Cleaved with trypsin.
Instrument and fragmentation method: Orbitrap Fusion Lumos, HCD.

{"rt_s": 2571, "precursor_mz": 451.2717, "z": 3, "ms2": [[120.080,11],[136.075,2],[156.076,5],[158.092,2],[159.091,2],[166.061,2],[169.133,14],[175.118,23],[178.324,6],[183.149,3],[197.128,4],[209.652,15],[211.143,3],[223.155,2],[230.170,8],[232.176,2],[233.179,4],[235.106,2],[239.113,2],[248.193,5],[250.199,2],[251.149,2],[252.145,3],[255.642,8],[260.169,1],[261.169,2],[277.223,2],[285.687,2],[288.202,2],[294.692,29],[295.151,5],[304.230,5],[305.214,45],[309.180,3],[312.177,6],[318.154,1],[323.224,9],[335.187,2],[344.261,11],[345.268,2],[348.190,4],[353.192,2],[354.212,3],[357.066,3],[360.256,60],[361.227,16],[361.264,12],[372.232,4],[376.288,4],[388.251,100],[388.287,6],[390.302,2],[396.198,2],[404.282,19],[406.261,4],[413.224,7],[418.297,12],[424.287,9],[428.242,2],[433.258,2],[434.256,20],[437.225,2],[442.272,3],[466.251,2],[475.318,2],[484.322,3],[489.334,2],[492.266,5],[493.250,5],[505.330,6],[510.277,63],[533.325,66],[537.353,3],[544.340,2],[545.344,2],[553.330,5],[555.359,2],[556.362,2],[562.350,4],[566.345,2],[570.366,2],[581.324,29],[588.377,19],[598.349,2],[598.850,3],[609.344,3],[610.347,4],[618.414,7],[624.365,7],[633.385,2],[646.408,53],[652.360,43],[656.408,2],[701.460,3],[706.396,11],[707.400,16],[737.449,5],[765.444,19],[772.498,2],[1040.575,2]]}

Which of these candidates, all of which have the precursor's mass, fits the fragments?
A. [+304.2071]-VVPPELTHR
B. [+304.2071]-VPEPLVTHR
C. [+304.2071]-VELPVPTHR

C, sequence [+304.2071]-VELPVPTHR. Tally of matched b and y ions: 4 for A, 4 for B and 10 for C.

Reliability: 99%
Assigned peaks: y1-NH3 = 158.09, y1 = 175.12, y4(2+) = 255.64, y2-NH3 = 295.15, cleaved tag = 305.21, y2 = 312.18, a1 = 376.29, y3-NH3 = 396.20, b1 = 404.28, y3 = 413.22, y8-NH3(2+) = 466.25, y4-H2O = 492.27, y4-NH3 = 493.25, a2 = 505.33, y4 = 510.28, b2 = 533.33, y5 = 609.34, a3 = 618.41, b3 = 646.41, y6 = 706.40